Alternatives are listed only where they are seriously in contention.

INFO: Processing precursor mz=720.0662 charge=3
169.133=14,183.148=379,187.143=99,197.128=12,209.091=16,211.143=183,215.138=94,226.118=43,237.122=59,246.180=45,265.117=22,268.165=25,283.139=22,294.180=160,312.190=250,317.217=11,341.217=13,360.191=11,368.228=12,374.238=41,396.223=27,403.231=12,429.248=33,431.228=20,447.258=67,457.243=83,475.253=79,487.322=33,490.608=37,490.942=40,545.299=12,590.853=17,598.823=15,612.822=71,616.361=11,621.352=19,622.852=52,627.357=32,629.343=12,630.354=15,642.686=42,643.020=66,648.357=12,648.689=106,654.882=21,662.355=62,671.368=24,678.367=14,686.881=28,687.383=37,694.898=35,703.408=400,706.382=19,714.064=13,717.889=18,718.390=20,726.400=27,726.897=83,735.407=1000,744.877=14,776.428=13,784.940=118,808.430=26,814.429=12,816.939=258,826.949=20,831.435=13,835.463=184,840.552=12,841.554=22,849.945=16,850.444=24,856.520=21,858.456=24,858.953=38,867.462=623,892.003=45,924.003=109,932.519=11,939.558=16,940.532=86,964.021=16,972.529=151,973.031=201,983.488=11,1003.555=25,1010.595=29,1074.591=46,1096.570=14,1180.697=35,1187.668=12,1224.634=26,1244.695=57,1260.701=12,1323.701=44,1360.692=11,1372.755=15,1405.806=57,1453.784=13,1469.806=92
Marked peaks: 246.18 (y2 +VK); 317.22 (y3 +A); 374.24 (y4 +G); 487.32 (y5 +I); 616.36 (y6 +E); 1003.56 (y9 +MAK[Carbamidomethyl]); 1074.59 (y10 +A); 1187.67 (y11 +L); 1244.70 (y12 +G); 622.85 (y12²⁺); 1372.76 (y13 +Q); 686.88 (y13²⁺); 1469.81 (y14 +P); 735.41 (y14²⁺); 816.94 (y15²⁺ +Y); 867.46 (y16²⁺ +T); 924.00 (y17²⁺ +I); 972.53 (y18²⁺ +P); 648.69 (y18³⁺); 215.14 (b2 +LT); 312.19 (b3 +P); 678.37 (y13-NH3²⁺); 726.40 (y14-H2O²⁺); 726.90 (y14-NH3²⁺); 808.43 (y15-NH3²⁺); 858.46 (y16-H2O²⁺); 858.95 (y16-NH3²⁺); 964.02 (y18-NH3²⁺); 197.13 (b2-H2O); 294.18 (b3-H2O); 671.37 (b6-H2O); 187.14 (a2); 714.06 (precursor-H2O³⁺); 183.15 (internal PI-CO); 211.14 (internal PI); 226.12 (internal PQ); 237.12 (internal TY-CO); 265.12 (internal TY); 283.14 (internal PQG); 341.22 (internal IGAV); 396.22 (internal PQGL); 475.25 (internal PITY); 687.38 (y13²⁺+i); 973.03 (y18²⁺+i)
First choice: LTPITYPQGLAMAK[Carbamidomethyl]EIGAVK 40% or LTPITYPQGLAM[Carbamidomethyl]AKEIGAVK 30%
The doubt is over which residue is modified.

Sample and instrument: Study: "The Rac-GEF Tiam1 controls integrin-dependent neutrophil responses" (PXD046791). The specimen is from Mus musculus. The protein sample was treated with trypsin for digestion. The instrument was Orbitrap Fusion Lumos, and the fragmentation method was HCD.